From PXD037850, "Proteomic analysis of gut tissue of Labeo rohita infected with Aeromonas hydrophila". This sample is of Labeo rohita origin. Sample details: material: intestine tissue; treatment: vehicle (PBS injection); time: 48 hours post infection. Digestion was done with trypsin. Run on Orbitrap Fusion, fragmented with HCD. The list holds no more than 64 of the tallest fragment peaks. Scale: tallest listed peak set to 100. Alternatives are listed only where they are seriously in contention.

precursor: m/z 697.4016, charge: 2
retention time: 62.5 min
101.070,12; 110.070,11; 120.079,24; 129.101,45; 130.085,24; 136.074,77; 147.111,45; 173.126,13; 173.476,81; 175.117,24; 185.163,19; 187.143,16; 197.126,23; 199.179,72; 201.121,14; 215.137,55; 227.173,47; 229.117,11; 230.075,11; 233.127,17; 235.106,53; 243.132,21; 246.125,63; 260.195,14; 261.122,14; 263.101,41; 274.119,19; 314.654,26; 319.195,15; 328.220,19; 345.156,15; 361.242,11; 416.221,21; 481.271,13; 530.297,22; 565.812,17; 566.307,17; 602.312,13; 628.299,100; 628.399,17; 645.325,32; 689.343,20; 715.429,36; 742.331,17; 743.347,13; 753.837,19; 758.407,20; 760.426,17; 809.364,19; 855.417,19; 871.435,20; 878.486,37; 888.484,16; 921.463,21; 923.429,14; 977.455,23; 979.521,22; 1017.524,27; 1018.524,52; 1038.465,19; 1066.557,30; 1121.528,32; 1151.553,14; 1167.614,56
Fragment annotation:
136.07 → Imm-Y
199.18 → a2
1167.61 → y11
227.17 → b2
147.11 → y1
129.10 → y1-H2O
878.49 → y8
715.43 → y7
130.09 → y1-NH3
328.22 → b3
628.40 → y6
319.20 → y3
201.12 → y2-NH3
481.27 → y9-H2O++
Proposed peptides: {"LLTSTYSPVLTAK": "99%"}
Elemental formula: C64H108N14O20
Bonds covered: 7 of 12
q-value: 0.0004
Source protein: Xaa-Pro aminopeptidase 2 (ROHU_032309, A0A498LGG3)
Location: 261-273
Organism: Labeo rohita
Observed mass: 1392.789 Da
Residues the ladder does not order: S4-T5, P8-L10, T11-A12